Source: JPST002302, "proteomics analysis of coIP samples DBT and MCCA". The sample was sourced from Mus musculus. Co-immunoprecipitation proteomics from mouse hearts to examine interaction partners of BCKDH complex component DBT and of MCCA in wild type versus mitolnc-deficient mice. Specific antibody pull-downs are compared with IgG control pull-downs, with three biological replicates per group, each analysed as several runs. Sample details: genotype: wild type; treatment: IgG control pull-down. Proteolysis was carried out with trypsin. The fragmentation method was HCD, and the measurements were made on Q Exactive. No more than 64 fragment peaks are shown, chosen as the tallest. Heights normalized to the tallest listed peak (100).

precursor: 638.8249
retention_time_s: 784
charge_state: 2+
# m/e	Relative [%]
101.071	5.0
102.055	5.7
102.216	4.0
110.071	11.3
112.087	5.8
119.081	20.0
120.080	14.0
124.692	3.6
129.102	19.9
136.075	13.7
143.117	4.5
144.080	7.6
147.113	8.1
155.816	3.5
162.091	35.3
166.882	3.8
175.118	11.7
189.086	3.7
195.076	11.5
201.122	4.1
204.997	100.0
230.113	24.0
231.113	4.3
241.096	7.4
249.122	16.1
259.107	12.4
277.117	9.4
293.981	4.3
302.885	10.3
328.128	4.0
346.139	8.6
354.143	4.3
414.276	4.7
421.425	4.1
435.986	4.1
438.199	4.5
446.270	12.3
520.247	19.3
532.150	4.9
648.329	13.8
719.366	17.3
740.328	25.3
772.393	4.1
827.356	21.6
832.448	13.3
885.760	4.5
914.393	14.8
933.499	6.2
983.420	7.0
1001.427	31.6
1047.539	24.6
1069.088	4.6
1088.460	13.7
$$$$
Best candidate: TQNTLASDSLAR (0.99)
PTMs: none; Chemical formula: C51H89N17O21; Theoretical neutral mass: 1275.6419 Da; Precursor error: -5.2 ppm; Share of listed intensity explained: 20%; Bond coverage: 7 of 11; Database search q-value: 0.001
Fragment ions:
- 1047.539: y10
- 230.113: b2
- 719.366: y7
- 648.329: y6
- 832.448: y8
- 446.270: y4
- 175.118: y1
- 933.499: y9
- 112.087: immonium R-NH3
- 101.071: immonium Q